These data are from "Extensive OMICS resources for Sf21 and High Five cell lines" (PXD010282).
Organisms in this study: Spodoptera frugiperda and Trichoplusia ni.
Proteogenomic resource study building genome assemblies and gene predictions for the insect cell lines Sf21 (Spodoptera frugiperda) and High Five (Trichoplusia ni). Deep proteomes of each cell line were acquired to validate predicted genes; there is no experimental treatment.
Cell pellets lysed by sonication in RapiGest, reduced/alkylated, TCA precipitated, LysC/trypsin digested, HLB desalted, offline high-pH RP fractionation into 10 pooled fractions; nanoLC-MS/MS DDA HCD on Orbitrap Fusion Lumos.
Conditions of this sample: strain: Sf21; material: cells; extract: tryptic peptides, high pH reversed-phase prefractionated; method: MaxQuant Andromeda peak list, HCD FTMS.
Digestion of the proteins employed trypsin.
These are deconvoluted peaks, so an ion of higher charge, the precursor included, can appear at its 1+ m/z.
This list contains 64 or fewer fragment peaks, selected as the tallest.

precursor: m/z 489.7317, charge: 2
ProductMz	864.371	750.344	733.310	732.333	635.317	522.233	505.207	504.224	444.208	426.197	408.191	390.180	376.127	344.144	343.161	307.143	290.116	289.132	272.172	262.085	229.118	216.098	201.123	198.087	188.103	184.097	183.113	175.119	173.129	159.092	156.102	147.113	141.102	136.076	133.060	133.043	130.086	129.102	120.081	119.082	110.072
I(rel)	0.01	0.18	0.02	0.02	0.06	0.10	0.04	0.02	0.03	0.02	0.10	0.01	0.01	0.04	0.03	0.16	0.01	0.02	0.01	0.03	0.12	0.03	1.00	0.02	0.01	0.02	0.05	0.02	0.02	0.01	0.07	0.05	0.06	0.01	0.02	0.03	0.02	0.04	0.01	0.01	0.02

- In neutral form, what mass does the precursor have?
  From (m/z − 1.00728) × 2 we get 977.449 Da.

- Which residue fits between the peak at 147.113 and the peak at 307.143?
  The separation is 160.030, consistent with cysteine (C) with carbamidomethylation at residue mass 160.031.

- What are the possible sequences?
  - DIDINTC(cam)K: confident, 99%

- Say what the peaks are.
  y1 147.113
y2 307.143
y3 408.191
y4 522.233
y5 635.317
y6 750.344
b2 229.118
b3 344.144
y1-H2O 129.102
y1-NH3 130.086
y2-H2O 289.132
y2-NH3 290.116
y3-H2O 390.180
y4-H2O 504.224
y4-NH3 505.207
y6-H2O 732.333
a2 201.123
internal NT-CO 188.103
internal NT-H2O 198.087
internal NT 216.098
internal TC(cam) 262.085
internal DIN 343.161
internal NTC(cam) 376.127
internal DINT 444.208
Imm-C(cam) 133.043